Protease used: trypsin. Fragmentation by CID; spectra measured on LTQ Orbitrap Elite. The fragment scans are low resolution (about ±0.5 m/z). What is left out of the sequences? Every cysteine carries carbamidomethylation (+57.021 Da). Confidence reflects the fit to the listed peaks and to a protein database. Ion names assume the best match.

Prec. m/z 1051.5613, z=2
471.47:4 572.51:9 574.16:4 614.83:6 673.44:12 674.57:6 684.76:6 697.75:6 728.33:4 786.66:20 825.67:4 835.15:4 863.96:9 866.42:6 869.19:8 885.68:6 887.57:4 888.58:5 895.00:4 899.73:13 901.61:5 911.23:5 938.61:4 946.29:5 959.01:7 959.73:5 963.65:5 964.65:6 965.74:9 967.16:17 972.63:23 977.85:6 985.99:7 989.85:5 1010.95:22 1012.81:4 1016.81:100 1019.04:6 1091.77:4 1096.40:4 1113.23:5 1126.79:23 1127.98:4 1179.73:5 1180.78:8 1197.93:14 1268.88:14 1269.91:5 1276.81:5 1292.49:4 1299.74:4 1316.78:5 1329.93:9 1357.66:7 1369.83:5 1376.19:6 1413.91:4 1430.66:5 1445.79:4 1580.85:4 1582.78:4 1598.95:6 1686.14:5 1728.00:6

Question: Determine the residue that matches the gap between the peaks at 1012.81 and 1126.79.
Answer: The match is asparagine (N): gap 113.98, residue mass 114.04.

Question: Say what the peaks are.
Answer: {"y5": 471.47, "y6 +T": 572.51, "y7 +T": 673.44, "y8 +L": 786.66, "y9 +L": 899.73, "y10 +L": 1012.81, "y11 +N": 1126.79, "y12 +A": 1197.93, "y13 +A": 1268.88, "y14 +T": 1369.83, "y16 +DN": 1598.95, "y17 +S": 1686.14, "b13": 1316.78, "y12-17": 1180.78, "b9-18": 887.57, "b9-17": 888.58, "b13-17": 1299.74, "b17-17": 1728.00, "y7+i": 674.57, "y11+i": 1127.98, "y13+i": 1269.91}

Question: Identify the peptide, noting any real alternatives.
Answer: AITMSDNTAANLLLTTIGGPK (99%)

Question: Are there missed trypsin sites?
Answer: None present.

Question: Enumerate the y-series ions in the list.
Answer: y5, y6, y7, y8, y9, y10, y11, y12, y13, y14, y16 and y17.

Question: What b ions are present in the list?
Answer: b13.

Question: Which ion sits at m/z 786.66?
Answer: That's y8 at m/z 786.66, in other words the last 8 residues (LTTIGGPK), charge 1+.